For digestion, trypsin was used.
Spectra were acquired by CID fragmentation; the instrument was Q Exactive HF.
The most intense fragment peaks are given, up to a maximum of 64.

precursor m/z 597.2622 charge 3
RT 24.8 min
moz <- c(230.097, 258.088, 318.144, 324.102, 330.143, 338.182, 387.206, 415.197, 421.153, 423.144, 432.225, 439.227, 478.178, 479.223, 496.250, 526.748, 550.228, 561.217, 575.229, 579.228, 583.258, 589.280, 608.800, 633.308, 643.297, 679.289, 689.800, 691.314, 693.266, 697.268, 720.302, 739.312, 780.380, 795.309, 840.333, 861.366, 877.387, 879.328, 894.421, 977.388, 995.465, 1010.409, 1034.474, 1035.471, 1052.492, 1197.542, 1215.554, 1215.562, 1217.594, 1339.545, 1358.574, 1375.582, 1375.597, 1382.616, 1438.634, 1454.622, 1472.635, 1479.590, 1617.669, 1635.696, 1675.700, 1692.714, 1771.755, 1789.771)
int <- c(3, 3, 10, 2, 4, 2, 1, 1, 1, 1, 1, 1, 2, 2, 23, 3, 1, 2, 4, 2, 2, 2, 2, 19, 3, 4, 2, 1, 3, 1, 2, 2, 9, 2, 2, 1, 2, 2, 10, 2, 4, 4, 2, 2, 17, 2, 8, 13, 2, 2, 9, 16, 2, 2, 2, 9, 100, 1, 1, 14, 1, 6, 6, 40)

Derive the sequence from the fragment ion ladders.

The precursor ion at m/z 597.2622 carries charge 3+, so its neutral mass is 1788.765 Da.

y ladder, starting at 19.018 for water plus a proton, read from the C-terminus:
y2 338.182: +319.164 = a gap, perhaps R + Y
y3 439.227: +101.045 = T
y4 496.250: +57.023 = G
y5 633.308: +137.058 = H
y6 780.380: +147.072 = F
y7 894.421: +114.041 = N
y8 995.465: +101.044 = T
y9 1052.492: +57.027 = G
y10 1215.554: +163.062 = Y
y11 1375.582: +160.028 = C(+57.02)
y12 1472.635: +97.053 = P
y13 1635.696: +163.061 = Y
y14 1692.714: +57.018 = G
Delta (MH+ - last y): 97.06 = P

Take a proton (1.007) as the start and read the b series from the N-terminus:
b(n) 318.144: +317.137 = a gap, perhaps M + W
b(n) 415.197: +97.053 = P
b(n) 575.229: +160.032 = C(+57.02)
b(n) 795.309: +220.080 = a gap, perhaps G + Y
b(n) 1010.409: +215.100 = a gap, perhaps N + T, or Q + S

So far the sequence reads PGYPC(+57.02)YGTNFHGT{319.164}, with masses in place of the unread parts.

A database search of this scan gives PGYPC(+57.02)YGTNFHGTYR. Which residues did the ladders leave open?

Gap 319.164 -> YR (319.164)
Peptide mass: 1788.768 Da (calculated).

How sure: near certain, 99%
Explained peaks:
| m/z | ion |
|---|---|
| 338.182 | y2 |
| 439.227 | y3 |
| 496.250 | y4 |
| 633.308 | y5 |
| 780.380 | y6 |
| 894.421 | y7 |
| 995.465 | y8 |
| 1052.492 | y9 |
| 526.748 | y9²⁺ |
| 1215.554 | y10 |
| 1375.582 | y11 |
| 1472.635 | y12 |
| 1635.696 | y13 |
| 1692.714 | y14 |
| 318.144 | b3 |
| 415.197 | b4 |
| 575.229 | b5 |
| 795.309 | b7 |
| 1010.409 | b9 |
| 479.223 | y4-NH3 |
| 877.387 | y7-NH3 |
| 1034.474 | y9-H2O |
| 1035.471 | y9-NH3 |
| 1197.542 | y10-H2O |
| 679.289 | y11-H2O²⁺ |
| 1454.622 | y12-H2O |
| 1617.669 | y13-H2O |
| 1675.700 | y14-NH3 |
| 1789.771 | prec |
| 230.097 | internal PC(+57.02)-CO |
| 258.088 | internal PC(+57.02) |
| 324.102 | internal C(+57.02)Y |
| 421.153 | internal YPC(+57.02) |
| 478.178 | internal GYPC(+57.02) |
| 693.266 | internal PC(+57.02)YGTN |